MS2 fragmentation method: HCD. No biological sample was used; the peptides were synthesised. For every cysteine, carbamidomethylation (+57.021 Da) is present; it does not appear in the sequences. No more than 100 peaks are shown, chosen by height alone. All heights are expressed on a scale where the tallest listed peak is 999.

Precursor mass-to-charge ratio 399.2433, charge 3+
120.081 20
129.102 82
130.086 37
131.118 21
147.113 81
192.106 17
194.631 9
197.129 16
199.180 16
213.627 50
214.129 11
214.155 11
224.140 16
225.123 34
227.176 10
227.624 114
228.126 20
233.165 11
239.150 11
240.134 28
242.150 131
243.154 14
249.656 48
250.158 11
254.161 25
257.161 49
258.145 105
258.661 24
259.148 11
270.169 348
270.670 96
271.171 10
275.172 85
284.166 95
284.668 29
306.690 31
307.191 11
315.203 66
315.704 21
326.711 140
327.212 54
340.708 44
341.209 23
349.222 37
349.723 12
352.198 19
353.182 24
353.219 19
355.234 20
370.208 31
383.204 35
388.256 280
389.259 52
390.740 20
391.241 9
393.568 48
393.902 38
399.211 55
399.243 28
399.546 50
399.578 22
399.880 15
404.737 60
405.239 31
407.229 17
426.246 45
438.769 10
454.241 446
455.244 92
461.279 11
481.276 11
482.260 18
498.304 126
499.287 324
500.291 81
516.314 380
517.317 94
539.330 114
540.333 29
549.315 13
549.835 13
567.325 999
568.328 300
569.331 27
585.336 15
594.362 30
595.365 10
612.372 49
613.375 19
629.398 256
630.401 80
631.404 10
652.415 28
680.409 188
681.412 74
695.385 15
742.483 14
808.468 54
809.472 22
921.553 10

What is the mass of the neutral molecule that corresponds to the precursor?
The expression (m/z − 1.00728) × 3 evaluates to 1194.708 Da.

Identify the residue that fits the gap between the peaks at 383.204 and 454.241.
The distance between the peaks is 71.037, which fits the residue mass of alanine (A), 71.037.

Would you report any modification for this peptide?
Negative.

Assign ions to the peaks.
y1 +K = 147.113; y2 +Q = 275.172; y3 +L = 388.256; y3²⁺ = 194.631; y4 +Q = 516.314; y4²⁺ = 258.661; y5 +L = 629.398; y5²⁺ = 315.203; y6 +L = 742.483; y9²⁺ +REA = 549.835; b2 +PR = 254.161; b3 +E = 383.204; b3²⁺ = 192.106; b4 +A = 454.241; b4²⁺ = 227.624; b5 +L = 567.325; b5²⁺ = 284.166; b6 +L = 680.409; b6²⁺ = 340.708; b7 +Q = 808.468; b7²⁺ = 404.737; b8 +L = 921.553; b8²⁺ = 461.279; y1-H2O = 129.102; y1-NH3 = 130.086; y2-H2O = 257.161; y2-NH3 = 258.145; y4-H2O = 498.304; y4-NH3 = 499.287; y5-NH3 = 612.372; y5-NH3²⁺ = 306.690; b5-H2O = 549.315; a4 = 426.246; a5 = 539.330; a6 = 652.415; p-NH3³⁺ = 393.568; p³⁺ = 399.243; internal LL-CO = 199.180; internal LQ-CO = 214.155; internal LL = 227.176; internal LQ = 242.150; internal LLQ = 355.234; internal QLQ = 370.208; b4²⁺ isotope = 228.126; internal LQ isotope = 243.154; y2-NH3 isotope = 259.148; b5²⁺ isotope = 284.668; y5-NH3²⁺ isotope = 307.191; y5²⁺ isotope = 315.704; b6²⁺ isotope = 341.209; y3 isotope = 389.259; p-NH3³⁺ isotope = 393.902; p³⁺ isotope = 399.578; b7²⁺ isotope = 405.239; b4 isotope = 455.244; y4-NH3 isotope = 500.291; y4 isotope = 517.317; a5 isotope = 540.333; b5 isotope = 568.328; b5 2nd isotope = 569.331; y5-NH3 isotope = 613.375; y5 isotope = 630.401; y5 2nd isotope = 631.404; b6 isotope = 681.412; b7 isotope = 809.472

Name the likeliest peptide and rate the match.
PREALLQLQK, 99%

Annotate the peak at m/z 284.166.
The ion at m/z 284.166 is b5²⁺, corresponding to the first 5 residues (PREAL), charge 2+.

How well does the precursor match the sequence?
Against the calculated m/z of 399.2434, the error is -0.3 ppm.

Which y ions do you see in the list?
y1, y2, y3, y4, y5, y6 and y9.